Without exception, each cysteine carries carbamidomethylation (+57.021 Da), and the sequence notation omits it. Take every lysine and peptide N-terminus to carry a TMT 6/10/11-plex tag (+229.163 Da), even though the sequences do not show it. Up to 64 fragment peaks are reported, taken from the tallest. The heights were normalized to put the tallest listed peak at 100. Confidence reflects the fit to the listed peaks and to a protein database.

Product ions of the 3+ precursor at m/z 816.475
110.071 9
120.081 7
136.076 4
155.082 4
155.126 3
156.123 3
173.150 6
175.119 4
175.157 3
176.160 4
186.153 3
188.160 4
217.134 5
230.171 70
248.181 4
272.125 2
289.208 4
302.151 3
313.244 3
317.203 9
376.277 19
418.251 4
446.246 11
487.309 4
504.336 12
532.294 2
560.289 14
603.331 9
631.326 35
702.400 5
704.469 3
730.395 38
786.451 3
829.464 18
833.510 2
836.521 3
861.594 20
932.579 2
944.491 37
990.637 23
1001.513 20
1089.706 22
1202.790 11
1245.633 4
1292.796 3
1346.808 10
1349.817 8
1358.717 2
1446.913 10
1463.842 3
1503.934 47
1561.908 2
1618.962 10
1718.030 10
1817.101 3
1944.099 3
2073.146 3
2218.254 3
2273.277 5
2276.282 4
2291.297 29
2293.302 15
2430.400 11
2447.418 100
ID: SENAVVDGPFLVEKQK
Estimated confidence: high, 99%
Also possible: n/a
PTMs: only the fixed ones; Molecular formula: C102[13C]12H186N23[15N]3O32; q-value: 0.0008; Precursor neutral mass: 2446.403 Da; Order not shown by the fragments: P9-F10
Assignments:
110.071 9 unknown
120.081 7 imm. F
136.076 4 unknown
155.082 4 GP internal
155.126 3 unknown
156.123 3 unknown
173.150 6 unknown
175.119 4 unknown
175.157 3 unknown
176.160 4 unknown
186.153 3 unknown
188.160 4 unknown
217.134 5 unknown
230.171 70 cleaved tag
248.181 4 unknown
272.125 2 VDG internal
289.208 4 a1
302.151 3 GPF internal
313.244 3 unknown
317.203 9 b1
376.277 19 y1
418.251 4 a2
446.246 11 b2
487.309 4 y2-NH3
504.336 12 y2
532.294 2 a3
560.289 14 b3
603.331 9 a4
631.326 35 b4
702.400 5 a5
704.469 3 unknown
730.395 38 b5
786.451 3 unknown
829.464 18 b6
833.510 2 unknown
836.521 3 unknown
861.594 20 y3
932.579 2 unknown
944.491 37 b7
990.637 23 y4
1001.513 20 b8
1089.706 22 y5
1202.790 11 y6
1245.633 4 b10
1292.796 3 unknown
1346.808 10 unknown
1349.817 8 unknown
1358.717 2 b11
1446.913 10 y8
1463.842 3 unknown
1503.934 47 y9
1561.908 2 unknown
1618.962 10 y10
1718.030 10 y11
1817.101 3 y12
1944.099 3 b14
2073.146 3 unknown
2218.254 3 unknown
2273.277 5 unknown
2276.282 4 unknown
2291.297 29 unknown
2293.302 15 unknown
2430.400 11 unknown
2447.418 100 p

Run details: The sample was prepared from Homo sapiens. Experimental condition: strain: iPSC line with NKX2-1 GFP and SFTPC tdTomato reporters; material: iPSC-derived alveolar epithelial type 2 cells; genotype: doxycycline-inducible KRAS G12D in AAVS1; extract: whole proteome; tmt mix: doxycycline vs vehicle. Enzyme: trypsin. Instrument for these spectra: Q Exactive HF-X. Fragment peaks have been charge-reduced to 1+ wherever their charge could be determined.